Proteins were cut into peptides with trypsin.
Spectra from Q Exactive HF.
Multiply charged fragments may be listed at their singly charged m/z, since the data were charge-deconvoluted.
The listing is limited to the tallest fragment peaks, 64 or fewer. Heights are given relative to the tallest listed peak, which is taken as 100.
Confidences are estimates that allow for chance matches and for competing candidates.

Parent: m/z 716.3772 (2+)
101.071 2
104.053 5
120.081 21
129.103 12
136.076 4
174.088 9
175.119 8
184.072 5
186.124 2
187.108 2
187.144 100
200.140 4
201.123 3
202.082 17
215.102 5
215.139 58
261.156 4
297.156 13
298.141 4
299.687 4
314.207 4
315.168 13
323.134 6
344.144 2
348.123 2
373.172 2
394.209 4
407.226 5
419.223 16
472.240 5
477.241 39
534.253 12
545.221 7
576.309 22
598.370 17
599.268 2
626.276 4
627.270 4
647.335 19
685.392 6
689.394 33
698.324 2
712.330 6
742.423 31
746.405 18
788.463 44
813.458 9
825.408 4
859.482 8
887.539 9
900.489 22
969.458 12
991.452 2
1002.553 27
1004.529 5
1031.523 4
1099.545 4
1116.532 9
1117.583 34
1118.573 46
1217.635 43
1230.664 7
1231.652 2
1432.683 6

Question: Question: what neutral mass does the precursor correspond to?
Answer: The expression (m/z − 1.00728) × 2 evaluates to 1430.740 Da.

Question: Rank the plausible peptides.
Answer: NSIDDVVLVGGSTR
Chance of being right: 99%

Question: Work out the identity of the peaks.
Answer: 174.088 = a2 | 175.119 = y1 | 184.072 = b2-H2O | 202.082 = b2 | 297.156 = b3-H2O | 298.141 = b3-NH3 | 315.168 = b3 | 344.144 = internal IDD | 477.241 = y5 | 545.221 = b5 | 576.309 = y6 | 626.276 = b6-H2O | 627.270 = b6-NH3 | 689.394 = y7 | 788.463 = y8 | 887.539 = y9 | 1002.553 = y10 | 1117.583 = y11 | 1230.664 = y12